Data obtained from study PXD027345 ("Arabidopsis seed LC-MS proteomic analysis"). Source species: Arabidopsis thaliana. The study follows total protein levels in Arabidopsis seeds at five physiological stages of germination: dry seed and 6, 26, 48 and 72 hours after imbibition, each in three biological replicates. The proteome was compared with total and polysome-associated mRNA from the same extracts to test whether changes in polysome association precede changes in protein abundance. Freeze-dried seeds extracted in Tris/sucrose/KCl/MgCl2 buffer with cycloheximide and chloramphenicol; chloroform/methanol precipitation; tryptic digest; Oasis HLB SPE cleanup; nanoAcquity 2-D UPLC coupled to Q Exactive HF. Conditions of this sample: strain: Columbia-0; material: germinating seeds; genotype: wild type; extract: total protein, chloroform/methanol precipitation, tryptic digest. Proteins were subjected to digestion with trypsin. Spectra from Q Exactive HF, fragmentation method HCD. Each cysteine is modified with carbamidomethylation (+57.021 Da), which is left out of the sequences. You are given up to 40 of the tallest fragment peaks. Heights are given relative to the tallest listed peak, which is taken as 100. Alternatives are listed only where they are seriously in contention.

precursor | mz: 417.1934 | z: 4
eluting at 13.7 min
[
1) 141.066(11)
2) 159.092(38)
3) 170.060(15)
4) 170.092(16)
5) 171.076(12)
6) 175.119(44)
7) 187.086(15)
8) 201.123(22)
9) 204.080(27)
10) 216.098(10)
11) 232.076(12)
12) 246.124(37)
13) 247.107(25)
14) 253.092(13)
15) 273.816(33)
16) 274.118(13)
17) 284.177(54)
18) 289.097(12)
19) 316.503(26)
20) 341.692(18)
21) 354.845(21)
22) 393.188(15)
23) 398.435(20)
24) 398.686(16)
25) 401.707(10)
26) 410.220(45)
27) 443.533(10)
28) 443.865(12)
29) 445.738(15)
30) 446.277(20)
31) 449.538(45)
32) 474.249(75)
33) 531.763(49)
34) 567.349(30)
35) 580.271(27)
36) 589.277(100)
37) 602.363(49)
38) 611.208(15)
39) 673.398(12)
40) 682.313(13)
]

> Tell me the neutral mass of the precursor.
Taking the proton mass 1.00728 off the m/z and then multiplying by 4 gives 1664.744 Da.

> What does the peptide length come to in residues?
15 residues.

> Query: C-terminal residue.
Arginine (R)

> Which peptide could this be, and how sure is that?
1) GGTSWDDGAHDHVRR, probability 0.99

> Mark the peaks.
ion	m/z
imm. W	159.092
y1	175.119
b3	216.098
internal SW-CO	246.124
internal HD	253.092
y6³⁺	273.816
internal SW	274.118
y4²⁺	284.177
y8³⁺	316.503
y5²⁺	341.692
y9³⁺	354.845
y10³⁺	393.188
y6-NH3²⁺	401.707
y6²⁺	410.220
y7²⁺	445.738
y8²⁺	474.249
y9²⁺	531.763
y4	567.349
y10-H2O²⁺	580.271
y10²⁺	589.277
y11²⁺	682.313